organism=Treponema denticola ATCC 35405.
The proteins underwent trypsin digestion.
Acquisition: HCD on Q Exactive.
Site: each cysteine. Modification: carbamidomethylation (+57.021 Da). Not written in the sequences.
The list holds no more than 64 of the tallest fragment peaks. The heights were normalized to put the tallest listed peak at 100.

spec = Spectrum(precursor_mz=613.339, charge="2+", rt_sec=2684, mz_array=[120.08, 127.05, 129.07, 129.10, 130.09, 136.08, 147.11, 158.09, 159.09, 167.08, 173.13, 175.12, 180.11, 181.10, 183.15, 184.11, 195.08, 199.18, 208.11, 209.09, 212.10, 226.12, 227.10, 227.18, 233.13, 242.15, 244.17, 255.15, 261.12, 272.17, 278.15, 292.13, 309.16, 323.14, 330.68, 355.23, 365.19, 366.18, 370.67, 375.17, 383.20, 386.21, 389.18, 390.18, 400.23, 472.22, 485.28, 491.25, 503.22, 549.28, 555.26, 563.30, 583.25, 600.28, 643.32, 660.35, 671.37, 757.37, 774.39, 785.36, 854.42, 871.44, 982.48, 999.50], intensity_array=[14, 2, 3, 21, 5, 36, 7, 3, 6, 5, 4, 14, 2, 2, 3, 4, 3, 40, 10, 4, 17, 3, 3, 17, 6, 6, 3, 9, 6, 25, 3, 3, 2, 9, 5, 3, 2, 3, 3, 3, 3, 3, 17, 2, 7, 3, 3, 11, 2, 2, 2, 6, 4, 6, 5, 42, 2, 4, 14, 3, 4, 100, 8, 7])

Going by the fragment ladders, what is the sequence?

Precursor at m/z 613.339 and 2+, hence neutral mass 1224.663 Da.

y series (read from the C-terminus; start 19.018, water plus a proton):
y1 175.12: +156.10 = R
y2 272.17: +97.05 = P
y3 400.23: +128.06 = Q
y4 563.30: +163.07 = Y
y5 660.35: +97.05 = P
y6 774.39: +114.04 = N
y7 871.44: +97.05 = P
y8 999.50: +128.06 = Q
Taking the last y ion from MH+ leaves 226.17 = possibly L/I + L/I

b series (read from the N-terminus; start 1.007, a proton):
b2 227.18: +226.17 = possibly L/I + L/I
b3 355.23: +128.05 = Q

Reading, N- to C-terminus: [226.17]QPNPYQPR (unresolved stretches are given as masses).

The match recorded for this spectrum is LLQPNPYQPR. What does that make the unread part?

226.17: LL, 226.168 by calculation
The peptide's calculated mass is 1224.662 Da.

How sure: 99%
Identified fragments: y1 = 175.12; y2 = 272.17; y3 = 400.23; y4 = 563.30; y5 = 660.35; y5++ = 330.68; y6 = 774.39; y7 = 871.44; y8 = 999.50; b2 = 227.18; b3 = 355.23; y1-NH3 = 158.09; y2-NH3 = 255.15; y3-NH3 = 383.20; y5-NH3 = 643.32; y6-NH3 = 757.37; y7-NH3 = 854.42; y8-NH3 = 982.48; a2 = 199.18; int PN-CO = 184.11; int PN = 212.10; int QP = 226.12; int PY-CO = 233.13; int LQ = 242.15; int PY = 261.12; int YQ = 292.13; int PNP = 309.16; int NPY = 375.17; int PYQ = 389.18; int PNPY = 472.22; int PNPYQ = 600.28; imm(Y) = 136.08